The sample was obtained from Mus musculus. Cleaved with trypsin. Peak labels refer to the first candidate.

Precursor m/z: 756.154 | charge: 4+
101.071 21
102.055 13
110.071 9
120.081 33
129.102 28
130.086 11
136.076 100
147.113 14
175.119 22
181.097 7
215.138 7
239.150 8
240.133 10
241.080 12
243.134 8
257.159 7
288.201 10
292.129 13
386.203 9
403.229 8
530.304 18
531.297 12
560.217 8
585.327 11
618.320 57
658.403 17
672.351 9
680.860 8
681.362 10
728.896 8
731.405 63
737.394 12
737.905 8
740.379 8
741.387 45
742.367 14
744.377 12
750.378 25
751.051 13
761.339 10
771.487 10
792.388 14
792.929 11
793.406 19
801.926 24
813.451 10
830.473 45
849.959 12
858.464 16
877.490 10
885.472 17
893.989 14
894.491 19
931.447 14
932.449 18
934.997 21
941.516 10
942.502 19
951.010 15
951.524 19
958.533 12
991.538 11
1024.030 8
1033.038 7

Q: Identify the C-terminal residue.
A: Lysine, K.

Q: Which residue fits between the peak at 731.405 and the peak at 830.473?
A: Between the peaks lies a gap of 99.068, matching valine (V), for which the residue mass is 99.068.

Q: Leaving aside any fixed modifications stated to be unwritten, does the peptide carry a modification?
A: No.

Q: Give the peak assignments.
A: 101.071 = a1, 102.055 = imm E, 110.071 = imm H, 120.081 = b2-H2O 2+, 129.102 = y1-H2O, 130.086 = y1-NH3, 136.076 = imm Y, 147.113 = y1, 215.138 = int EI-CO, 239.150 = b2-H2O, 240.133 = b2-NH3, 243.134 = int EI, 257.159 = b2, 292.129 = int YQ, 386.203 = y3-NH3, 403.229 = y3, 618.320 = y5, 672.351 = b11-NH3 2+, 680.860 = b11 2+, 681.362 = b11 2+ 13C, 728.896 = b12-NH3 2+, 731.405 = y6, 792.929 = b13-H2O 2+, 793.406 = b13-NH3 2+, 801.926 = b13 2+, 813.451 = y7-NH3, 830.473 = y7, 849.959 = b14-NH3 2+, 858.464 = b14 2+, 885.472 = b15-NH3 2+, 893.989 = b15 2+, 894.491 = b15 2+ 13C, 941.516 = y8-NH3, 942.502 = b16-NH3 2+, 951.010 = b16 2+, 958.533 = y8, 1024.030 = b17-NH3 2+

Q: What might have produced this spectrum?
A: QKHPEKEIEQLIELANYQVLSQQQK, secure, 99%

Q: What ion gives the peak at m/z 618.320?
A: The peak at m/z 618.320 comes from y5, that is, the last 5 residues (SQQQK), charge 1+.

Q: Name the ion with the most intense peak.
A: m/z 136.076 is identified as imm Y, representing the immonium ion of tyrosine.

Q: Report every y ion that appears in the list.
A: y1, y3, y5, y6, y7 and y8.